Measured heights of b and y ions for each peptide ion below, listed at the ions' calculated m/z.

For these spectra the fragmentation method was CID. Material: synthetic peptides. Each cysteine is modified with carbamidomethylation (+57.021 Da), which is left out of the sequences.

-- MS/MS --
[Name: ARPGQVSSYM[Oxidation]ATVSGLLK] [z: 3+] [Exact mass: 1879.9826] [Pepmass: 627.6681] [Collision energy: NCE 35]
"mz","Int.","Annotation"
"187.144","1","y3++"
"228.146","12","b2"
"255.643","1","b5++"
"259.171","1","y5++"
"260.197","8","y2"
"305.177","8","b6++"
"308.705","1","y6++"
"325.198","1","b3"
"348.693","7","b7++"
"359.229","2","y7++"
"373.281","5","y3"
"382.220","6","b4"
"392.209","5","b8++"
"394.747","2","y8++"
"430.302","30","y4"
"468.265","19","y9++"
"473.741","31","b9++"
"510.278","12","b5"
"517.334","64","y5"
"547.258","89","b10++"
"549.797","38","y10++"
"582.777","55","b11++"
"593.313","22","y11++"
"609.347","36","b6"
"616.403","100","y6"
"636.829","9","y12++"
"686.363","9","y13++"
"696.379","16","b7"
"717.451","82","y7"
"750.392","2","y14++"
"754.862","4","b15++"
"783.411","18","b8"
"788.488","91","y8"
"867.946","54","b17++"
"935.523","48","y9"
"946.474","19","b9"
"1093.510","3","b10"
"1098.586","7","y10"
"1164.547","2","b11"
"1185.618","5","y11"
"1265.594","1","b12"
"1272.650","2","y12"
"1364.663","1","b13"
"1371.719","1","y13"
"1508.716","1","b15"

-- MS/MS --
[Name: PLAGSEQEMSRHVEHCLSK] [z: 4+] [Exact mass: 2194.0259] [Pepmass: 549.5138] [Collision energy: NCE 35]
"mz","Int.","Annotation"
"211.144","31","b2"
"215.444","2","y5+++"
"234.145","5","y2"
"254.133","2","y4++"
"258.459","3","y6+++"
"282.181","12","b3"
"291.481","1","y7+++"
"322.663","10","y5++"
"337.168","4","y8+++"
"339.203","7","b4"
"347.229","3","y3"
"387.184","4","y6++"
"389.201","5","y9+++"
"418.212","2","y10+++"
"426.235","11","b5"
"436.718","26","y7++"
"474.898","9","b13+++"
"505.248","10","y8++"
"507.260","12","y4"
"517.912","49","b14+++"
"547.593","1","y13+++"
"555.277","6","b6"
"563.599","4","b15+++"
"583.298","4","y9++"
"590.607","7","y14+++"
"593.780","2","b11++"
"616.942","13","b16+++"
"619.617","17","y15+++"
"626.814","25","y10++"
"638.625","100","y16+++"
"644.318","18","y5"
"654.637","10","b17+++"
"683.336","13","b7"
"692.335","52","y11++"
"711.843","9","b13++"
"756.856","52","y12++"
"773.361","15","y6"
"776.365","29","b14++"
"812.378","18","b8"
"820.885","12","y13++"
"844.894","2","b15++"
"872.429","6","y7"
"924.909","5","b16++"
"943.419","1","b9"
"957.433","13","y16++"
"981.451","1","b17++"
"1009.488","1","y8"
"1030.451","1","b10"
"1049.494","1","y18++"
"1165.589","1","y9"
"1186.552","1","b11"

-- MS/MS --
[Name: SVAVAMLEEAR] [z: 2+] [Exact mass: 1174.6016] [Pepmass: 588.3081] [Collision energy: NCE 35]
"mz","Int.","Annotation"
"175.119","3","y1"
"187.108","10","b2"
"246.156","11","y2"
"258.145","22","b3"
"309.166","1","y5++"
"357.213","26","b4"
"374.687","1","y6++"
"375.199","26","y3"
"410.205","21","y7++"
"428.250","19","b5"
"459.739","4","y8++"
"495.258","25","y9++"
"504.241","60","y4"
"544.792","1","y10++"
"559.291","21","b6"
"617.325","38","y5"
"672.375","23","b7"
"748.366","67","y6"
"801.417","15","b8"
"819.403","100","y7"
"918.471","21","y8"
"930.460","10","b9"
"989.508","46","y9"
"1001.497","9","b10"
"1088.577","1","y10"

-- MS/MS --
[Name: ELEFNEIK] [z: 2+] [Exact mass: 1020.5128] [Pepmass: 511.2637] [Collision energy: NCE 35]
"mz","Int.","Annotation"
"147.113","9","y1"
"243.134","7","b2"
"252.145","1","y4++"
"260.197","28","y2"
"372.177","12","b3"
"389.239","37","y3"
"390.200","28","y6++"
"446.742","1","y7++"
"503.282","100","y4"
"519.245","1","b4"
"633.288","10","b5"
"650.351","94","y5"
"762.330","7","b6"
"779.393","38","y6"
"875.415","3","b7"
"892.477","1","y7"

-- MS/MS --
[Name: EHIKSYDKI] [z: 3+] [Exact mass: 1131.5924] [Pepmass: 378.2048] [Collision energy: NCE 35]
"mz","Int.","Annotation"
"132.102","5","y1"
"134.058","1","b2++"
"188.116","1","y3++"
"254.648","1","b4++"
"260.197","6","y2"
"267.109","8","b2"
"269.647","1","y4++"
"298.164","1","b5++"
"313.163","13","y5++"
"375.224","1","y3"
"377.211","4","y6++"
"379.695","1","b6++"
"380.193","1","b3"
"433.753","46","y7++"
"437.209","4","b7++"
"501.256","100","b8++"
"502.282","20","y8++"
"508.288","4","b4"
"538.287","3","y4"
"625.319","8","y5"
"753.414","1","y6"
"758.383","1","b6"
"873.410","1","b7"

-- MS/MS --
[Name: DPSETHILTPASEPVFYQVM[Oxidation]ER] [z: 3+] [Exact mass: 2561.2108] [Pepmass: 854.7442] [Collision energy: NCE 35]
"mz","Int.","Annotation"
"275.636","1","y4++"
"304.162","3","y2"
"421.197","1","y6++"
"429.162","1","b4"
"447.222","1","b8++"
"451.197","15","y3"
"494.731","7","y7++"
"497.746","1","b9++"
"530.209","1","b5"
"544.266","1","y8++"
"546.272","1","b10++"
"550.265","18","y4"
"581.791","10","b11++"
"592.792","100","y9++"
"625.307","7","b12++"
"657.313","7","y10++"
"667.268","2","b6"
"678.324","25","y5"
"689.828","45","b13++"
"700.829","6","y11++"
"738.354","9","b14++"
"780.352","4","b7"
"784.874","28","y13++"
"787.888","42","b15++"
"835.398","21","y14++"
"841.387","43","y6"
"861.423","5","b16++"
"891.940","2","y15++"
"893.436","18","b8"
"942.954","30","b17++"
"948.482","1","y16++"
"988.456","40","y7"
"994.484","39","b9"
"1006.984","30","b18++"
"1017.012","1","y17++"
"1056.518","44","b19++"
"1067.536","1","y18++"
"1087.524","6","y8"
"1091.537","1","b10"
"1130.036","17","b20++"
"1132.057","2","y19++"
"1162.574","7","b11"
"1175.573","1","y20++"
"1184.577","64","y9"
"1194.557","8","b21++"
"1249.606","6","b12"
"1313.620","2","y10"
"1378.649","44","b13"
"1400.651","2","y11"
"1471.689","1","y12"
"1475.701","1","b14"
"1568.741","1","y13"
"1574.770","3","b15"
"1721.838","1","b16"
"1782.873","1","y15"
"1884.901","1","b17"

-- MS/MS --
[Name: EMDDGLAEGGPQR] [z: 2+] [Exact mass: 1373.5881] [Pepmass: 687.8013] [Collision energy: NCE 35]
"mz","Int.","Annotation"
"261.090","2","b2"
"303.178","2","y2"
"322.162","1","y6++"
"376.117","1","b3"
"400.230","15","y3"
"414.222","2","y8++"
"457.252","22","y4"
"491.144","3","b4"
"500.246","3","y10++"
"514.273","81","y5"
"548.166","4","b5"
"557.760","5","y11++"
"623.280","9","y12++"
"643.316","96","y6"
"661.250","22","b6"
"714.353","100","y7"
"732.287","15","b7"
"827.437","7","y8"
"861.329","18","b8"
"884.458","14","y9"
"918.351","6","b9"
"975.372","5","b10"
"999.485","7","y10"
"1072.425","1","b11"
"1114.512","10","y11"
"1200.484","5","b12"
"1245.553","1","y12"

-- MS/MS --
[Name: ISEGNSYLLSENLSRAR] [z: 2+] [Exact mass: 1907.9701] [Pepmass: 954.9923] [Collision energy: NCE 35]
"mz","Int.","Annotation"
"330.166","1","b3"
"387.187","1","b4"
"402.257","27","y3"
"489.289","6","y4"
"501.230","7","b5"
"523.291","6","y9++"
"579.833","5","y10++"
"588.262","3","b6"
"602.373","4","y5"
"661.365","11","y11++"
"704.881","12","y12++"
"716.416","29","y6"
"751.326","6","b7"
"761.902","6","y13++"
"790.413","100","y14++"
"832.418","4","b15++"
"845.459","13","y7"
"854.934","13","y15++"
"864.410","8","b8"
"867.936","8","b16++"
"898.450","17","y16++"
"932.491","94","y8"
"977.494","7","b9"
"1045.575","9","y9"
"1064.526","33","b10"
"1158.659","10","y10"
"1193.568","44","b11"
"1307.611","7","b12"
"1321.722","1","y11"
"1408.754","7","y12"
"1420.695","3","b13"
"1507.728","67","b14"
"1522.797","1","y13"
"1579.819","1","y14"
"1663.829","4","b15"
"1734.866","16","b16"

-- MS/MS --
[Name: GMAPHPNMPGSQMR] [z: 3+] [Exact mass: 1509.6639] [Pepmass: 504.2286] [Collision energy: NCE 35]
"mz","Int.","Annotation"
"175.119","1","y1"
"189.069","7","b2"
"260.106","4","b3"
"261.129","1","y4++"
"289.639","1","y5++"
"296.139","1","b6++"
"306.159","1","y2"
"338.166","18","y6++"
"353.160","1","b7++"
"357.159","1","b4"
"403.686","1","y7++"
"418.681","9","b8++"
"434.218","1","y3"
"460.707","1","y8++"
"467.207","4","b9++"
"494.218","4","b5"
"495.718","2","b10++"
"509.234","1","y9++"
"521.250","1","y4"
"539.234","1","b11++"
"578.271","9","y5"
"591.271","1","b6"
"603.263","1","b12++"
"626.290","28","y11++"
"661.808","100","y12++"
"668.783","1","b13++"
"675.324","10","y6"
"705.314","1","b7"
"727.328","1","y13++"
"806.365","1","y7"
"836.354","9","b8"
"920.408","1","y8"
"933.407","1","b9"
"990.428","1","b10"
"1017.460","1","y9"
"1077.460","1","b11"
"1154.519","1","y10"

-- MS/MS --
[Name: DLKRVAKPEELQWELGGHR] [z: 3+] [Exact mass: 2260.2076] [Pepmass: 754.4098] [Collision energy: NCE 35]
"mz","Int.","Annotation"
"229.118","1","b2"
"257.161","1","b4++"
"270.156","1","y5++"
"312.178","2","y2"
"342.214","1","b6++"
"357.213","2","b3"
"369.199","5","y3"
"406.261","4","b7++"
"426.221","24","y4"
"454.787","3","b8++"
"491.746","1","y8++"
"513.314","5","b4"
"519.309","8","b9++"
"539.305","40","y5"
"548.288","3","y9++"
"583.830","13","b10++"
"612.383","7","b5"
"612.810","7","y10++"
"640.372","38","b11++"
"668.347","51","y6"
"677.331","5","y11++"
"683.420","21","b6"
"704.401","32","b12++"
"725.857","33","y12++"
"789.905","6","y13++"
"797.441","24","b13++"
"811.515","52","b7"
"825.423","4","y14++"
"854.427","100","y7"
"861.962","29","b14++"
"874.958","5","y15++"
"908.568","2","b8"
"918.504","27","b15++"
"953.008","4","y16++"
"975.526","8","b17++"
"982.485","34","y8"
"1017.056","2","y17++"
"1037.610","6","b9"
"1044.055","31","b18++"
"1073.598","1","y18++"
"1095.569","17","y9"
"1166.653","6","b10"
"1224.612","7","y10"
"1279.737","5","b11"
"1353.655","2","y11"
"1407.795","2","b12"
"1450.707","3","y12"
"1593.875","1","b13"
"1649.839","1","y14"
"1722.917","1","b14"
"1836.001","1","b15"

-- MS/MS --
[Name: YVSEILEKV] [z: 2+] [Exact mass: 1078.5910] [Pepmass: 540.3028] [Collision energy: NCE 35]
"mz","Int.","Annotation"
"246.181","7","y2"
"263.139","30","b2"
"350.171","3","b3"
"375.224","7","y3"
"409.237","2","y7++"
"479.214","4","b4"
"481.763","54","b8++"
"488.308","11","y4"
"592.298","12","b5"
"601.392","5","y5"
"705.382","9","b6"
"730.435","4","y6"
"817.467","100","y7"
"834.424","31","b7"
"916.535","3","y8"
"962.519","17","b8"

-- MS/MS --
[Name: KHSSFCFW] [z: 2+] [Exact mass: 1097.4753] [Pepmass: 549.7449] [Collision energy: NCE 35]
"mz","Int.","Annotation"
"205.097","31","y1"
"220.616","1","b4++"
"266.161","16","b2"
"294.150","2","b5++"
"352.166","35","y2"
"353.193","16","b3"
"374.166","7","b6++"
"440.225","8","b4"
"447.700","46","b7++"
"512.196","25","y3"
"587.294","18","b5"
"659.265","8","y4"
"746.297","8","y5"
"747.324","45","b6"
"833.329","13","y6"
"894.393","100","b7"
"970.388","3","y7"

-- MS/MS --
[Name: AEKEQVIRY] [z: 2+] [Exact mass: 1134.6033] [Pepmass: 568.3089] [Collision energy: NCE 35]
"mz","Int.","Annotation"
"182.081","1","y1"
"201.087","2","b2"
"329.182","4","b3"
"338.182","22","y2"
"343.179","1","b6++"
"404.222","1","y6++"
"451.266","21","y3"
"458.225","15","b4"
"468.269","100","y7++"
"477.772","51","b8++"
"532.790","8","y8++"
"550.335","32","y4"
"586.283","3","b5"
"678.393","42","y5"
"685.352","7","b6"
"798.436","10","b7"
"807.436","57","y6"
"935.531","10","y7"
"954.537","1","b8"
"1064.573","1","y8"

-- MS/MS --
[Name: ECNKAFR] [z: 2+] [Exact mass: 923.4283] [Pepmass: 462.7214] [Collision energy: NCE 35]
"mz","Int.","Annotation"
"175.119","37","y1"
"261.163","3","y4++"
"290.081","13","b2"
"302.131","1","b5++"
"318.185","15","y5++"
"322.187","47","y2"
"393.224","100","y3"
"398.200","82","y6++"
"404.123","13","b3"
"521.319","21","y4"
"532.218","5","b4"
"603.255","6","b5"
"635.362","42","y5"
"750.324","17","b6"
"795.393","1","y6"